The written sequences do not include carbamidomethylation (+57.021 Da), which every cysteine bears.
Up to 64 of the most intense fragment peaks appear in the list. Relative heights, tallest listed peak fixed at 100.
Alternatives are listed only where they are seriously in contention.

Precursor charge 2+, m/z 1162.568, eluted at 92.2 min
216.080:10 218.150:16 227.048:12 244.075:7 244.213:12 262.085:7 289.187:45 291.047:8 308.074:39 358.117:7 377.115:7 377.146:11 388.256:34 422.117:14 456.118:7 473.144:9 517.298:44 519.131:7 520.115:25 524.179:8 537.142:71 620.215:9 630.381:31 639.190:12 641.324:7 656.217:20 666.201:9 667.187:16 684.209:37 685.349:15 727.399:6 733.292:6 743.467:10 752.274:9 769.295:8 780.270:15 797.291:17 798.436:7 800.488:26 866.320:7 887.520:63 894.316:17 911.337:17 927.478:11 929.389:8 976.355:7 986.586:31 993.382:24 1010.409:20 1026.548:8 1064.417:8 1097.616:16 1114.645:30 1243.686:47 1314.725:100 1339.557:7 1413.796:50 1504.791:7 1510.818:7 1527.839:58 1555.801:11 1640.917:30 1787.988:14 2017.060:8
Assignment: CM[Oxidation]NDFLNVAEQVSGLIEVAAK
Confidence: 99%
Modified residues: oxidation on M2 | Intensity explained: 86% | Cleavages seen: 18 of 20 | Protein match: Adenylyl cyclase-associated protein (EHI_136150, C4M295) | Location: 82-102 | Organism: Entamoeba histolytica | Order not shown by the fragments: C1-M2, A20-K21
Peaks accounted for: 218.150 -> y2, 244.075 -> b2-64, 262.085 -> internal-M[Oxidation]N, 289.187 -> y3, 308.074 -> b2, 358.117 -> b3-64, 377.115 -> internal-M[Oxidation]ND, 377.146 -> internal-NDF, 388.256 -> y4, 422.117 -> b3, 473.144 -> b4-64, 517.298 -> y5, 519.131 -> b4-18, 520.115 -> b4-17, 524.179 -> internal-M[Oxidation]NDF, 537.142 -> b4, 620.215 -> b5-64, 630.381 -> y6, 656.217 -> a5, 666.201 -> b5-18, 667.187 -> b5-17, 684.209 -> b5, 733.292 -> b6-64, 743.467 -> y7, 769.295 -> a6, 780.270 -> b6-17, 797.291 -> b6, 800.488 -> y8, 887.520 -> y9, 894.316 -> b7-17, 911.337 -> b7, 986.586 -> y10, 993.382 -> b8-17, 1010.409 -> b8, 1064.417 -> b9-17, 1097.616 -> y11-17, 1114.645 -> y11, 1243.686 -> y12, 1314.725 -> y13, 1413.796 -> y14, 1510.818 -> y15-17, 1527.839 -> y15, 1640.917 -> y16, 1787.988 -> y17, 2017.060 -> y19

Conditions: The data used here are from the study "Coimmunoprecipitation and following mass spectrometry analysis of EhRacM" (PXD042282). Sample organism: Entamoeba histolytica HM-1:IMSS. Experimental condition: strain: HM-1:IMSS; material: trophozoites; genotype: empty vector (pEhEx-HA mock); treatment: DSP crosslinking; medium: BIS medium; extract: anti-HA co-immunoprecipitation eluate. Digestion protease: trypsin. Which instrument? Orbitrap Fusion Lumos.